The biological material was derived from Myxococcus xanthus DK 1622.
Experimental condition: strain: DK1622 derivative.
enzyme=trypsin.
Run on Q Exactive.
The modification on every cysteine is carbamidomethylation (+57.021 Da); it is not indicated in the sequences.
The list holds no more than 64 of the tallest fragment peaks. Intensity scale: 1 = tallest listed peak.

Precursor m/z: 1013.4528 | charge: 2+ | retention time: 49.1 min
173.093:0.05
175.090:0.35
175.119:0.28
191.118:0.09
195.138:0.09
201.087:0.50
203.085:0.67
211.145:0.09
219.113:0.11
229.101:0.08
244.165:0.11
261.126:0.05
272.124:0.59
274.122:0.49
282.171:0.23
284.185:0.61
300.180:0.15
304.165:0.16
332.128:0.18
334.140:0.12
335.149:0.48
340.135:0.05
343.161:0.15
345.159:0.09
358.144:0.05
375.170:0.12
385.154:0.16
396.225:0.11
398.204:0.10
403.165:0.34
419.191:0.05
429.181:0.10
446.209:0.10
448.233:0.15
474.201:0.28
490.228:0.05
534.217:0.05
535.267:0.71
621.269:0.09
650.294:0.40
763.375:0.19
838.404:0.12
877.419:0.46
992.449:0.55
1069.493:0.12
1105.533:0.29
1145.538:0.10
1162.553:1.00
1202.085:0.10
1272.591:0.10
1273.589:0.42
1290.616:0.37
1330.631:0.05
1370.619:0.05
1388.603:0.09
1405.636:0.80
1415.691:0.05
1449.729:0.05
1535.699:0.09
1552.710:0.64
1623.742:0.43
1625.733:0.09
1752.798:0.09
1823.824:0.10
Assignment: AMAEAFDQGLDNLDSICR
Confidence in the match: firm
PTMs: only the fixed ones
Theoretical neutral mass: 2024.8932 Da
Matched intensity: 80%
Bond coverage: 16 of 17
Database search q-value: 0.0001
Protein: Lipoprotein (MXAN_3992, Q1D5A1)
Protein positions: 321-338
Taxon: Myxococcus xanthus
Order not shown by the fragments: A1-M2
Peak identities: 175.119 -> y1 | 335.149 -> y2 | 448.233 -> y3 | 535.267 -> y4 | 650.294 -> y5 | 763.375 -> y6 | 877.419 -> y7 | 992.449 -> y8 | 1105.533 -> y9 | 1162.553 -> y10 | 1290.616 -> y11 | 1405.636 -> y12 | 1552.710 -> y13 | 1623.742 -> y14 | 1752.798 -> y15 | 1823.824 -> y16 | 203.085 -> b2 | 274.122 -> b3 | 403.165 -> b4 | 474.201 -> b5 | 621.269 -> b6 | 1272.591 -> y11-H2O | 1273.589 -> y11-NH3 | 1388.603 -> y12-NH3 | 385.154 -> b4-H2O | 175.090 -> a2 | 375.170 -> a4 | 446.209 -> a5 | 173.093 -> int. AE-CO | 191.118 -> int. AF-CO | 201.087 -> int. AE | 219.113 -> int. AF | 272.124 -> int. AEA | 332.128 -> int. MAE | 334.140 -> int. AFD | 343.161 -> int. LDN | 419.191 -> int. AEAF